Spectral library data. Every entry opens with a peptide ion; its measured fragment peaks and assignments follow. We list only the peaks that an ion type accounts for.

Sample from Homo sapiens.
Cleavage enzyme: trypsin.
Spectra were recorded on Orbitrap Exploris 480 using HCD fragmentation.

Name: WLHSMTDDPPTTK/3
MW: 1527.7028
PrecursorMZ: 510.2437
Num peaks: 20
110.072 15 immonium H
129.102 14 y1-H2O
147.113 7 y1
159.092 14 immonium W
248.161 9 y2
272.160 26 y5++
331.196 7 y3-H2O
338.183 52 internal LHS
428.251 4 y4-H2O
437.233 9 b3
446.262 34 y4
493.702 5 b8++
524.268 8 b4
525.300 6 y5-H2O
543.315 100 y5
637.303 5 b5-H2O
756.347 5 b6
773.371 7 y7
871.380 5 b7
986.410 12 b8
Chance of being right: 99%